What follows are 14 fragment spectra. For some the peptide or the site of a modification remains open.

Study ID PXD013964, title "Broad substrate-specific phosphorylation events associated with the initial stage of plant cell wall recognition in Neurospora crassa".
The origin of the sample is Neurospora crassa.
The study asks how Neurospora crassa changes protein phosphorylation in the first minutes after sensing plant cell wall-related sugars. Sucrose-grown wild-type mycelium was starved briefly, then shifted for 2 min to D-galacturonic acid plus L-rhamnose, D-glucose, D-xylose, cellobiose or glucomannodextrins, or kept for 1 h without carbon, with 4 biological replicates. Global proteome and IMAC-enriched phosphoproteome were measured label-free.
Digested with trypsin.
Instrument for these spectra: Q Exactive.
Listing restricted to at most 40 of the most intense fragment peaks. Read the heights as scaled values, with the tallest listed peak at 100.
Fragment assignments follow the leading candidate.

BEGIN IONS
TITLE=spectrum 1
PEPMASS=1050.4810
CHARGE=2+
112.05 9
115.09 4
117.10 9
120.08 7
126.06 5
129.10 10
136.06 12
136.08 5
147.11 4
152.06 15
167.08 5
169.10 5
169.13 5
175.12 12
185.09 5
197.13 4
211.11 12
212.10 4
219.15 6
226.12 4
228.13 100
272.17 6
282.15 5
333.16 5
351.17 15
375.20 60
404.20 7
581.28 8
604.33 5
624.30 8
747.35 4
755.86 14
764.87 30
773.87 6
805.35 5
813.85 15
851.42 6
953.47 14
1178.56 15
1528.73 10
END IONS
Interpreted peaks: 147.11 (y(1) +K), 404.20 (y(3) +PC[+57.0215]), 851.42 (y(6) +QYR), 1178.56 (y(9) +PTE), 813.85 (y(13)^2), 228.13 (b(2) +VQ), 375.20 (b(3) +F), 129.10 (y(1)-H2O), 624.30 (y(10)-H3PO4^2), 1528.73 (y(13)-H3PO4), 764.87 (y(13)-H3PO4^2), 805.35 (y(13)-NH3^2), 211.11 (b(2)-NH3), 167.08 (PS-H2O internal), 169.13 (VP-CO internal), 185.09 (PS internal), 197.13 (VP internal), 282.15 (PPS internal), 120.08 (immonium F), 136.08 (immonium Y)
Peptide call: VQFVPPSS[+79.9663]PTEQYRPC[+57.0215]K 95%
Mods: phosphorylation on S8 and carbamidomethylation on C16; Chemical formula: C90H139N24O30PS; Precursor error: -3.5 ppm; Organism: Neurospora crassa; Neutral mass: 2098.947 Da

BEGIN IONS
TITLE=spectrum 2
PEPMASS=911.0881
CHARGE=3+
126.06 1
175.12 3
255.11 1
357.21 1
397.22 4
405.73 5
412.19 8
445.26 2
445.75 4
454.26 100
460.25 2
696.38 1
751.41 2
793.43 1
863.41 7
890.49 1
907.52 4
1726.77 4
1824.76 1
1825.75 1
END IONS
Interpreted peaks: 175.12 (y(1) +R), 460.25 (y(4) +PTS), 357.21 (y(6)^2 +PR), 405.73 (y(7)^2 +P), 907.52 (y(8) +P), 454.26 (y(8)^2), 1824.76 (b(17)), 696.38 (y(6)-NH3), 793.43 (y(7)-NH3), 397.22 (y(7)-NH3^2), 890.49 (y(8)-NH3), 445.26 (y(8)-H2O^2), 445.75 (y(8)-NH3^2), 255.11 (b(2)-NH3), 412.19 (b(4)-H3PO4), 1726.77 (b(17)-H3PO4), 1825.75 (b(17) iso1)
Peptide call: DRAS[+79.9663]PTSSGPQVSPFDDPPPRPTSR 75% or DRASPTSSGPQVS[+79.9663]PFDDPPPRPTSR 10%
Neutral mass: 2730.242 Da

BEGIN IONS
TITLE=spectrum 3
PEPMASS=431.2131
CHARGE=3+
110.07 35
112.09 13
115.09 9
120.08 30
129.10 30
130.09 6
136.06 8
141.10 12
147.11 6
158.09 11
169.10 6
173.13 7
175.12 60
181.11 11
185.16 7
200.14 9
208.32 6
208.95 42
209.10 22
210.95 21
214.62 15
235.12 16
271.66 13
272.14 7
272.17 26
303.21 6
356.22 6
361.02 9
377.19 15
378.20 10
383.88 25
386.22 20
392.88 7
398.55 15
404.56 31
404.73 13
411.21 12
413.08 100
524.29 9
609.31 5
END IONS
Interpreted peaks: 175.12 (y(1) +R), 386.22 (y(3) +PN), 272.14 (b(2) +RD), 214.62 (b(3)^2 +R), 158.09 (y(1)-NH3), 411.21 (b(3)-NH3), 524.29 (b(4)-NH3), 404.73 (b(7)-H3PO4^2), 398.55 (p-H3PO4^3), 112.09 (immonium R-NH3)
Peptide call: RDRLPTS[+79.9663]PNR 80% or RDRLPT[+79.9663]SPNR 5%
Organism: Neurospora crassa; Neutral mass: 1290.617 Da

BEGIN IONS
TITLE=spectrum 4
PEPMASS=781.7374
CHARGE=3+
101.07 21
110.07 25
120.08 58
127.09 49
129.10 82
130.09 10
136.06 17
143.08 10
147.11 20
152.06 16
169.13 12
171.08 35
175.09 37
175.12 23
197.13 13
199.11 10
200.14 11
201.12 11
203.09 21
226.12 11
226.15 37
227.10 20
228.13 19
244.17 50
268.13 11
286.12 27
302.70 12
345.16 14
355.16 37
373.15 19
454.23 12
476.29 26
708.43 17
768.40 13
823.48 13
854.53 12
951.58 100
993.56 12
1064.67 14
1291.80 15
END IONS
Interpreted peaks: 147.11 (y(1) +K), 244.17 (y(2) +P), 854.53 (y(7)), 951.58 (y(8) +P), 476.29 (y(8)^2), 1064.67 (y(9) +L), 1291.80 (y(12) +GGL), 203.09 (b(2) +AM), 129.10 (y(1)-H2O), 130.09 (y(1)-NH3), 226.15 (y(2)-H2O), 286.12 (b(3)-H2O), 373.15 (b(4)-H3PO4), 175.09 (a(2)), 199.11 (PE-CO internal), 200.14 (QV-CO internal), 227.10 (PE internal), 228.13 (QV internal), 355.16 (PEQ internal), 454.23 (PEQV internal), 101.07 (immonium Q), 120.08 (immonium F)
Peptide call: AMTS[+79.9663]PEQVQGGLLPPRPLFPK 65% or AMT[+79.9663]SPEQVQGGLLPPRPLFPK 25%
Organism: Neurospora crassa; Neutral mass: 2342.190 Da

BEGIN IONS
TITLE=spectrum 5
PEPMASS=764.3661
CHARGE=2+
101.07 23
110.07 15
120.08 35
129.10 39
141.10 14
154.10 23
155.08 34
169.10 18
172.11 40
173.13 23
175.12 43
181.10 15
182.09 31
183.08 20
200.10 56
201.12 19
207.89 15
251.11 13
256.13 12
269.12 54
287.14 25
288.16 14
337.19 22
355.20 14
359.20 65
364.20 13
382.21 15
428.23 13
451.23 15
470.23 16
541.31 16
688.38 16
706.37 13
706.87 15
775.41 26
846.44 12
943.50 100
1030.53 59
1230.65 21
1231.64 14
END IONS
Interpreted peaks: 175.12 (y(1) +R), 359.20 (y(3) +PS), 200.10 (b(2) +QA), 287.14 (b(3) +S), 428.23 (y(4)-H3PO4), 541.31 (y(5)-H3PO4), 688.38 (y(6)-H3PO4), 775.41 (y(7)-H3PO4), 846.44 (y(8)-H3PO4), 943.50 (y(9)-H3PO4), 1030.53 (y(10)-H3PO4), 1230.65 (y(12)-H3PO4), 182.09 (b(2)-H2O), 183.08 (b(2)-NH3), 269.12 (b(3)-H2O), 382.21 (b(4)-H2O), 470.23 (b(5)-NH3), 101.07 (a(1)), 172.11 (a(2)), 141.10 (PA-CO internal), 169.10 (PA internal), 173.13 (SI-CO internal), 201.12 (SI internal), 256.13 (SPA internal), 120.08 (immonium F)
Peptide call: QASISPASFLS[+79.9663]PSR 99%
Mods: phosphorylation on S11; Chemical formula: C63H103N18O24P; Precursor error: +3.0 ppm; Organism: Neurospora crassa; Neutral mass: 1526.718 Da

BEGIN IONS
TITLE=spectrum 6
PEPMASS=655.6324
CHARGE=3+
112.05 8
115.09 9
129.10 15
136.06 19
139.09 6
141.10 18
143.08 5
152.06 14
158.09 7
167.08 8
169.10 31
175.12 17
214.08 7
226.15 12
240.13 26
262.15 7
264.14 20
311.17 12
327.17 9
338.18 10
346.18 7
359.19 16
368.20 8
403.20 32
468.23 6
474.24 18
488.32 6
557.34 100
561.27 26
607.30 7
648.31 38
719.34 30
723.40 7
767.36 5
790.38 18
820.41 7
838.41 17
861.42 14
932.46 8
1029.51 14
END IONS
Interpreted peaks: 175.12 (y(1) +R), 346.18 (y(4) +GGG), 403.20 (y(5) +G), 474.24 (y(6) +A), 561.27 (y(7) +S), 648.31 (y(8) +S), 719.34 (y(9) +A), 790.38 (y(10) +A), 861.42 (y(11) +A), 932.46 (y(12) +A), 1029.51 (y(13) +P), 158.09 (y(1)-NH3), 214.08 (b(3)-H3PO4), 327.17 (b(4)-H3PO4), 767.36 (b(10)-H3PO4), 838.41 (b(11)-H3PO4), 115.09 (AA-CO internal), 141.10 (PA-CO internal), 143.08 (AA internal), 169.10 (PA internal), 240.13 (PAA internal), 311.17 (APAA internal), 368.20 (PAAGA internal)
Peptide call: SGS[+79.9663]ISGPAAGAPAAAASSAGGGGR 40% or S[+79.9663]GSISGPAAGAPAAAASSAGGGGR 30% or SGSIS[+79.9663]GPAAGAPAAAASSAGGGGR 25%
Organism: Neurospora crassa; Neutral mass: 1963.875 Da

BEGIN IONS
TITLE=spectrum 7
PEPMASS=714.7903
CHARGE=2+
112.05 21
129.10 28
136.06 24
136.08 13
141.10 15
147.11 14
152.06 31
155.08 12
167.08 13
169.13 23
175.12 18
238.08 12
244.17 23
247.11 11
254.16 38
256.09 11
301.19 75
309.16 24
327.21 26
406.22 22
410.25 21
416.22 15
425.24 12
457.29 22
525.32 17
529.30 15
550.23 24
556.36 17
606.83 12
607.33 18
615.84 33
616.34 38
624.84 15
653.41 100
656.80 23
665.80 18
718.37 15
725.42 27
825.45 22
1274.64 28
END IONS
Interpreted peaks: 147.11 (y(1) +K), 244.17 (y(2) +P), 301.19 (y(3) +G), 416.22 (y(4) +D), 529.30 (y(5) +L), 725.42 (y(7) +PV), 129.10 (y(1)-H2O), 665.80 (p-H3PO4^2)
Peptide call: SS[+79.9663]PT[+79.9663]GNPVLDGPK 55% or S[+79.9663]S[+79.9663]PTGNPVLDGPK 20% or S[+79.9663]SPT[+79.9663]GNPVLDGPK 10%
Organism: Neurospora crassa; Neutral mass: 1427.566 Da

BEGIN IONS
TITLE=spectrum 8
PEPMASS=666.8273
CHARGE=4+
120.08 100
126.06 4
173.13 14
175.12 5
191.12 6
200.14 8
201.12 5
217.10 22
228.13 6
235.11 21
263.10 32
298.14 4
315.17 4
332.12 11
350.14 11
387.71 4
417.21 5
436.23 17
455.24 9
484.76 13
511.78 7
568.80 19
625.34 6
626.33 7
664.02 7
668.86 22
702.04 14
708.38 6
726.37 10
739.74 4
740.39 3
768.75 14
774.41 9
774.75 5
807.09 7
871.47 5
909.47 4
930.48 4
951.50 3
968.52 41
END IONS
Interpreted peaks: 175.12 (y(1) +R), 774.41 (y(8)), 387.71 (y(8)^2), 871.47 (y(9) +P), 436.23 (y(9)^2), 968.52 (y(10) +P), 484.76 (y(10)^2), 263.10 (b(2) +FD), 350.14 (b(3) +S), 332.12 (b(3)-H2O), 235.11 (a(2)), 173.13 (SL-CO internal), 200.14 (LN-CO internal), 201.12 (SL internal), 228.13 (LN internal), 315.17 (SLN internal), 120.08 (immonium F)
Peptide call: FDSLNLSNAGS[+79.9663]RPRTPPPSSSALGR 40% or FDSLNLS[+79.9663]NAGSRPRTPPPSSSALGR 40% or FDSLNLSNAGSRPRT[+79.9663]PPPSSSALGR 10%
Organism: Neurospora crassa; Neutral mass: 2663.280 Da

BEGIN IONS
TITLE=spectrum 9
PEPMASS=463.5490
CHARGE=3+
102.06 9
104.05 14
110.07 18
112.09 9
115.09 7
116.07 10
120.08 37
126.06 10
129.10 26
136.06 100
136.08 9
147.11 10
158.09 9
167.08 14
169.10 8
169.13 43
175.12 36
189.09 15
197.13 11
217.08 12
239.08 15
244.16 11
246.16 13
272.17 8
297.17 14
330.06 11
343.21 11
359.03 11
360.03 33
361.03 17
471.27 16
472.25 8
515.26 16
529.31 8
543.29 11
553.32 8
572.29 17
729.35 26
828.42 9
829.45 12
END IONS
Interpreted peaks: 175.12 (y(1) +R), 246.16 (y(2) +A), 343.21 (y(3) +P), 471.27 (y(5) +GA), 158.09 (y(1)-NH3), 297.17 (b(3)-H3PO4), 572.29 (b(6)-H3PO4), 112.09 (immonium R-NH3), 120.08 (immonium F)
Peptide call: RGT[+79.9663]STSFTGAPAR 35% or RGTSTS[+79.9663]FTGAPAR 20% or RGTSTSFT[+79.9663]GAPAR 20% or RGTS[+79.9663]TSFTGAPAR 10%
Organism: Neurospora crassa; Neutral mass: 1387.625 Da

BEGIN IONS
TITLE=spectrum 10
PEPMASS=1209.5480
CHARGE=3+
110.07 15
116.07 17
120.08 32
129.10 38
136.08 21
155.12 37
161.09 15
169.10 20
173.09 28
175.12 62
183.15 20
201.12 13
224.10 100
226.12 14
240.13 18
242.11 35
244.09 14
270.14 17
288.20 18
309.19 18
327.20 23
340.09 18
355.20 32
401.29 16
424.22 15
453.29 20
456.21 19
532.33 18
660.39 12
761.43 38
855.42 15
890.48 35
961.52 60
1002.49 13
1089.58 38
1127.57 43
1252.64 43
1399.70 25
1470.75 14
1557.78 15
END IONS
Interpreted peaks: 175.12 (y(1) +R), 288.20 (y(2) +I), 401.29 (y(3) +L), 532.33 (y(4) +M), 660.39 (y(5) +Q), 761.43 (y(6) +T), 890.48 (y(7) +E), 961.52 (y(8) +A), 1089.58 (y(9) +Q), 1252.64 (y(10) +Y), 1399.70 (y(11) +F), 1470.75 (y(12) +A), 1557.78 (y(13) +S), 1127.57 (y(20)^2), 173.09 (b(2) +AT), 340.09 (b(3) +S[+79.9663]), 242.11 (b(3)-H3PO4), 355.20 (b(4)-H3PO4), 201.12 (IS internal), 244.09 (DQ internal), 453.29 (PLGGK internal), 120.08 (immonium F), 136.08 (immonium Y)
Peptide call: ATS[+79.9663]ISADSMDQWPLGGKDESAFYQAETQMLIR 50% or ATSISADS[+79.9663]MDQWPLGGKDESAFYQAETQMLIR 25% or ATSIS[+79.9663]ADSMDQWPLGGKDESAFYQAETQMLIR 15%
Organism: Neurospora crassa; Neutral mass: 3625.622 Da

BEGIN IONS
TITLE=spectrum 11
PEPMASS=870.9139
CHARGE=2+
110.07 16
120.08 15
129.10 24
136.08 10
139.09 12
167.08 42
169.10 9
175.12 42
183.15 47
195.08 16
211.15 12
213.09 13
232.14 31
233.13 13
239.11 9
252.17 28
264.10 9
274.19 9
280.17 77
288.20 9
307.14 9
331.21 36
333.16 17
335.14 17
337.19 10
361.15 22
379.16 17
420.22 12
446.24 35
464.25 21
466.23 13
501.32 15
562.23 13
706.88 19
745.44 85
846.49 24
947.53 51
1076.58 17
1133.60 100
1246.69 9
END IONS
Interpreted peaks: 175.12 (y(1) +R), 232.14 (y(2) +G), 331.21 (y(3) +V), 501.32 (y(5) +GI), 745.44 (y(7) +PF), 846.49 (y(8) +T), 947.53 (y(9) +T), 1076.58 (y(10) +E), 1133.60 (y(11) +G), 1246.69 (y(12) +I), 706.88 (y(14)-H3PO4^2), 213.09 (b(2)-H2O), 183.15 (PI-CO internal), 211.15 (PI internal), 120.08 (immonium F)
Peptide call: ETS[+79.9663]PIGETTPFGIVGR 95%
Mods: phosphorylation on S3; Chemical formula: C73H118N19O28P; Precursor error: +0.1 ppm; Organism: Neurospora crassa; Neutral mass: 1739.813 Da

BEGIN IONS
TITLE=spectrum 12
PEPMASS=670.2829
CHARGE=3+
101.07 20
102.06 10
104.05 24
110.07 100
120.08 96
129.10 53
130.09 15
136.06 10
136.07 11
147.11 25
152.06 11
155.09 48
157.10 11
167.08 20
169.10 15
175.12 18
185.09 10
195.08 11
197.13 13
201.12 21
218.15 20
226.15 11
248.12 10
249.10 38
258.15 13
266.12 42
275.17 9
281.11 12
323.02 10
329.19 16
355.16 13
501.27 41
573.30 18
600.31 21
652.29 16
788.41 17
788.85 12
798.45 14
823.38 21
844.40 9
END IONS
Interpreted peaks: 147.11 (y(1) +K), 218.15 (y(2) +A), 266.12 (b(2) +HQ), 129.10 (y(1)-H2O), 130.09 (y(1)-NH3), 201.12 (y(2)-NH3), 329.19 (y(3)-NH3), 823.38 (y(15)-H3PO4^2), 248.12 (b(2)-H2O), 249.10 (b(2)-NH3), 652.29 (b(12)-H3PO4^2), 101.07 (immonium Q), 102.06 (immonium E), 104.05 (immonium M), 110.07 (immonium H)
Peptide call: HQPS[+79.9663]RGSNEAEQMMQAK 50% or HQPSRGS[+79.9663]NEAEQMMQAK 40%
Organism: Neurospora crassa; Neutral mass: 2007.827 Da

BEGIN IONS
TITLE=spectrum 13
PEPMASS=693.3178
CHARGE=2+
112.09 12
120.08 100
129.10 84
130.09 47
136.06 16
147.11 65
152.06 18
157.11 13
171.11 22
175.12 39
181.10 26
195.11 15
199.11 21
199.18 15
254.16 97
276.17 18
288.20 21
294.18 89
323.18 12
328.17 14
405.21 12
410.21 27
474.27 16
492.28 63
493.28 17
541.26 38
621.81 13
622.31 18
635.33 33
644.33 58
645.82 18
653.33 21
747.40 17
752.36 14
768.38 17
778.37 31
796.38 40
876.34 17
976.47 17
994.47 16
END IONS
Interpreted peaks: 147.11 (y(1) +K), 294.18 (y(2) +F), 492.28 (y(4) +PT), 747.40 (y(7) +PGT), 254.16 (b(2) +RP), 129.10 (y(1)-H2O), 130.09 (y(1)-NH3), 276.17 (y(2)-H2O), 474.27 (y(4)-H2O), 323.18 (b(3)-H3PO4), 410.21 (b(4)-H3PO4), 541.26 (b(5)-H3PO4), 796.38 (b(8)-H3PO4), 876.34 (b(8)-H2O), 994.47 (b(10)-H3PO4), 644.33 (p-H3PO4^2), 171.11 (TP-CO internal), 181.10 (TP-H2O internal), 199.11 (TP internal), 112.09 (immonium R-NH3), 120.08 (immonium F)
Peptide call: RPS[+79.9663]SMPGTPTFK 55% or RPSS[+79.9663]MPGTPTFK 40%
Organism: Neurospora crassa; Neutral mass: 1384.621 Da

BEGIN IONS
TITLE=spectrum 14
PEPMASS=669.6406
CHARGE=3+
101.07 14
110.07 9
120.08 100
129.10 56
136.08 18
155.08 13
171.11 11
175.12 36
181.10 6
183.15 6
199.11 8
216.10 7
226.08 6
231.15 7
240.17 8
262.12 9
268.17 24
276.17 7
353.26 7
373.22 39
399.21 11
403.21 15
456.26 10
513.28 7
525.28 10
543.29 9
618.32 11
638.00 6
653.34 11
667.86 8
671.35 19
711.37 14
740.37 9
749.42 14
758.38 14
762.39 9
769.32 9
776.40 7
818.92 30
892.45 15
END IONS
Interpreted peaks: 175.12 (y(1) +R), 276.17 (y(2) +T), 373.22 (y(3) +P), 769.32 (y(7)), 268.17 (b(3) +LPG), 762.39 (b(7)), 456.26 (y(4)-H3PO4), 543.29 (y(5)-H3PO4), 671.35 (y(7)-H3PO4), 758.38 (y(8)-H3PO4), 183.15 (a(2)), 240.17 (a(3)), 155.08 (PG internal), 171.11 (GI internal), 181.10 (PT-H2O internal), 199.11 (PT internal), 216.10 (QS internal), 262.12 (FN internal), 101.07 (immonium Q), 120.08 (immonium F), 136.08 (immonium Y)
Peptide call: LPGIMSYFNQSGAST[+79.9663]PTR 90% or LPGIMSYFNQSGAS[+79.9663]TPTR 10%
Mods: phosphorylation on T15; Chemical formula: C84H132N23O30PS; Precursor error: +1.5 ppm; Organism: Neurospora crassa; Neutral mass: 2005.900 Da